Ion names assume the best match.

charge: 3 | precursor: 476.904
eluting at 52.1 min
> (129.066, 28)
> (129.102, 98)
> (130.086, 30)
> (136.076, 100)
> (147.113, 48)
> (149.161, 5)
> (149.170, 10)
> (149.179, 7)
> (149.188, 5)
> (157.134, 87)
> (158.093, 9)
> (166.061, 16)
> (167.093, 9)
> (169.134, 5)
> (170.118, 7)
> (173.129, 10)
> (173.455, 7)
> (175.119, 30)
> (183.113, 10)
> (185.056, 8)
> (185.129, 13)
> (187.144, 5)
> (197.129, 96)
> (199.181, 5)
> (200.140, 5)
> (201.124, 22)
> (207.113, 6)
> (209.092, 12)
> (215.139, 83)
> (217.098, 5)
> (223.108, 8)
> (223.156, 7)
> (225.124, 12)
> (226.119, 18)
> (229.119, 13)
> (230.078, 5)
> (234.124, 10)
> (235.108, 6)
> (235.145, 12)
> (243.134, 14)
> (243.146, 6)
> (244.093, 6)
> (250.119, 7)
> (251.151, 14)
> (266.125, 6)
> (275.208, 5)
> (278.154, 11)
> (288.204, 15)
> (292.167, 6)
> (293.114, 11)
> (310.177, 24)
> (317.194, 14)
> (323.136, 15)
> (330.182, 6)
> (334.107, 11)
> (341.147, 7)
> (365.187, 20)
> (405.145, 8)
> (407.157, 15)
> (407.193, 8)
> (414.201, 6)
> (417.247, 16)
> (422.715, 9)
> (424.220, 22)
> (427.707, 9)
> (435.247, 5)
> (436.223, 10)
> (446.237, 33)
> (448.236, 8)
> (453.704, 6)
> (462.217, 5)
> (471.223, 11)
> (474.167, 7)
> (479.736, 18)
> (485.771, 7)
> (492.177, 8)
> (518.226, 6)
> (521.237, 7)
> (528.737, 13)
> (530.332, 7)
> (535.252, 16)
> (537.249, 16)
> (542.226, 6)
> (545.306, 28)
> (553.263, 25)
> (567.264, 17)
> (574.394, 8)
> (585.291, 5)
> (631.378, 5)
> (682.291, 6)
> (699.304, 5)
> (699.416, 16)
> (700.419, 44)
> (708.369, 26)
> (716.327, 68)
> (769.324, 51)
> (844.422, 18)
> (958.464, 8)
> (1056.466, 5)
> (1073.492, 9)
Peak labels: 147.113 y1; 310.177 y2; 424.220 y3; 553.263 y4; 716.327 y5; 844.422 y6; 422.715 y6 2+; 958.464 y7; 479.736 y7 2+; 1073.492 y8; 537.249 y8 2+; 243.134 b2; 585.291 b5; 129.102 y1-H2O; 130.086 y1-NH3; 292.167 y2-H2O; 407.193 y3-NH3; 535.252 y4-H2O; 699.304 y5-NH3; 414.201 y6-NH3 2+; 1056.466 y8-NH3; 528.737 y8-NH3 2+; 225.124 b2-H2O; 215.139 a2; 407.157 int YEN; 521.237 int DNKY; 136.076 imm Y
Suggested sequence: EIIDNKYENYK
Probability correct: 0.99
Explained intensity: 41% | Bond coverage: 9 of 10 | Measured neutral mass: 1427.690 Da
Likely interfering peptide: AISDMASMK (2+, m/z 477.23): 185.129 b2; 278.154 y2; 365.187 y3; 436.223 y4; 518.226 b5; 567.264 y5; 682.291 y6; 769.324 y7

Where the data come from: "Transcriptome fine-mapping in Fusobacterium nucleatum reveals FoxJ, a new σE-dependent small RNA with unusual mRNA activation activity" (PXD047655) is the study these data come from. Sample species: Fusobacterium nucleatum subsp. nucleatum ATCC 23726. The sample: strain: ATCC 23726; material: cells; genome: NZ_CP028109.1. The digest was prepared with trypsin. Acquisition details: instrument Orbitrap Fusion, fragmentation HCD.